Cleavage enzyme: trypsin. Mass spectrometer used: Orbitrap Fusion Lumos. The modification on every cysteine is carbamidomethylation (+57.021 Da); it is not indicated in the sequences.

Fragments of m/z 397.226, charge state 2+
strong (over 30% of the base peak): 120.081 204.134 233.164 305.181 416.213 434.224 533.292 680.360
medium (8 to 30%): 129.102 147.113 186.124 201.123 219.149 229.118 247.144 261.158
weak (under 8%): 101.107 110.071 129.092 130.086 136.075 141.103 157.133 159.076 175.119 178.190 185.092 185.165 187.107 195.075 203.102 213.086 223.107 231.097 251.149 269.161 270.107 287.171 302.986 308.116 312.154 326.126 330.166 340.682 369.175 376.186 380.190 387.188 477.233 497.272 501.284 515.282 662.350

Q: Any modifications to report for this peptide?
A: None.

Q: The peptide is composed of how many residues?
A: 7 residues in total.

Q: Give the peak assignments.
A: 147.113 y1 +K | 204.134 y2 +G | 305.181 y3 +T | 434.224 y4 +E | 533.292 y5 +V | 680.360 y6 +F | 340.682 y6(2+) | 261.158 b2 +LF | 129.102 y1-H2O | 130.086 y1-NH3 | 186.124 y2-H2O | 187.107 y2-NH3 | 287.171 y3-H2O | 416.213 y4-H2O | 515.282 y5-H2O | 662.350 y6-H2O | 233.164 a2 | 159.076 int TG | 201.123 int VE-CO | 203.102 int ET-CO | 213.086 int ET-H2O | 219.149 int FV-CO | 229.118 int VE | 231.097 int ET | 247.144 int FV | 312.154 int VET-H2O | 330.166 int VET | 376.186 int FVE | 387.188 int VETG | 477.233 int FVET | 101.107 K immonium | 120.081 F immonium

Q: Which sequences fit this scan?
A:
- LFVETGK (0.99)

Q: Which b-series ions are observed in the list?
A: b2.

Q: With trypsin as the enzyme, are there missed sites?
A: No missed cleavages.

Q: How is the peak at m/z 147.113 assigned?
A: The signal at m/z 147.113 is annotated y1: the last residue (K), charge 1+.